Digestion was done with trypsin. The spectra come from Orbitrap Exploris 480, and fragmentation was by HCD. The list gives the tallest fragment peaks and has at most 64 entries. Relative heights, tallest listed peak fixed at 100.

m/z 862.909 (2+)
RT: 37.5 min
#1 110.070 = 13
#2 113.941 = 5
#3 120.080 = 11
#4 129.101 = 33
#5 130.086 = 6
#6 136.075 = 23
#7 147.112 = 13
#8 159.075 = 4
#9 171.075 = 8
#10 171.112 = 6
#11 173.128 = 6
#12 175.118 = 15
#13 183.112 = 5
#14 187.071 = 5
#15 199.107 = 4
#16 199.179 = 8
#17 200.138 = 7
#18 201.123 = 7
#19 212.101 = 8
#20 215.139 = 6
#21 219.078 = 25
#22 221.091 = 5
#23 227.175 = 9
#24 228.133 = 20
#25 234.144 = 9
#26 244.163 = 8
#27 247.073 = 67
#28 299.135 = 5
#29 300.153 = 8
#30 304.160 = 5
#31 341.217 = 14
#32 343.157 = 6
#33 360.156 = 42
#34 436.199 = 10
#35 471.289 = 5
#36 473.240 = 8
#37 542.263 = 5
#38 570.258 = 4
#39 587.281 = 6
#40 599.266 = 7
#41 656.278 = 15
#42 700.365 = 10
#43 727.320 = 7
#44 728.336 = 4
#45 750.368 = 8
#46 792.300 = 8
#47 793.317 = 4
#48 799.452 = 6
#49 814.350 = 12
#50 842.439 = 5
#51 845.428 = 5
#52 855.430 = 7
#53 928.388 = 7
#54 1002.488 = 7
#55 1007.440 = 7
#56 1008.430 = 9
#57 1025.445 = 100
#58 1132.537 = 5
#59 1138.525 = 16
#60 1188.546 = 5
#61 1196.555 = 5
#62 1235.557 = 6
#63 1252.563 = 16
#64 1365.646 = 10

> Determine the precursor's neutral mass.
1723.803 Da; that is (m/z − 1.00728) times 2.

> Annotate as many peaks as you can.
y10+ 1025.445
b2+ 247.073
b3+ 360.156
y1-H2O+ 129.101
a2+ 219.078
imm Y 136.075
int. LN 228.133
y12+ 1252.563
y11+ 1138.525
y6+ 656.278
int. ILN 341.217
y1+ 147.112
y8+ 814.350
b6+ 700.365
y13+ 1365.646
y4+ 436.199
y2+ 234.144
int. IL 227.175
y10-NH3+ 1008.430
int. PN 212.101
int. IL-CO 199.179
b4+ 473.240
y9+ 928.388
y10-H2O+ 1007.440
y7+ 727.320
int. LN-CO 200.138
y5+ 599.266
y12-NH3+ 1235.557
b5+ 587.281
y1-NH3+ 130.086
int. GY 221.091
int. PNS 299.135
b5-NH3+ 570.258
int. SA 159.075

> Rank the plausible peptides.
  DMILNLPNSAGYSDSK - very strong, 99%

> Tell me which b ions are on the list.
b2, b3, b4, b5 and b6.